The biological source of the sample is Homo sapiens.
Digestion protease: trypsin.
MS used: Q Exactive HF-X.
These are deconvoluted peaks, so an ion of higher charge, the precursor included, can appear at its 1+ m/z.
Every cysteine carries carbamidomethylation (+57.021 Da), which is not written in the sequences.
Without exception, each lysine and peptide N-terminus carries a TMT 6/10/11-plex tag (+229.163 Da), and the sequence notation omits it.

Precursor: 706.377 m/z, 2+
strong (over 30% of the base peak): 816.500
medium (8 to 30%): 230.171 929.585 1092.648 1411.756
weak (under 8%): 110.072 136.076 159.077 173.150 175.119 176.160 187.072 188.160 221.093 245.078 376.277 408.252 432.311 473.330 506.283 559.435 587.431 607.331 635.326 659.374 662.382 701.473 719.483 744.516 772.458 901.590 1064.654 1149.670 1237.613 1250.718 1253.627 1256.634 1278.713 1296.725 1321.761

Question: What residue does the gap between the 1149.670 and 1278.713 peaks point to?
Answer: The gap equals 129.043 and corresponds to glutamate (E), which has a residue mass of 129.043.

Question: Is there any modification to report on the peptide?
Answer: Modifications to report: none.

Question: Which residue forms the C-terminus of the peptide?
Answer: Aspartate (D).

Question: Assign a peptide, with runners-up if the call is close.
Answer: {"KNDIYGED": "secure, 99%"}

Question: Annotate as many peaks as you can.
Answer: 816.500 [b3], 230.171 [tag ion], 1411.756 [parent], 929.585 [b4], 1092.648 [b5], 1064.654 [a5], 1149.670 [b6], 136.076 [Y immonium], 1250.718 [a7], 1278.713 [b7], 245.078 [y2-H2O], 187.072 [internal GE], 901.590 [a4], 587.431 [b1], 701.473 [b2], 559.435 [a1], 159.077 [internal GE-CO], 221.093 [internal YG]

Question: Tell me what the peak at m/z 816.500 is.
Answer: The peak at m/z 816.500 comes from b3, that is, the first 3 residues (KND), charge 1+.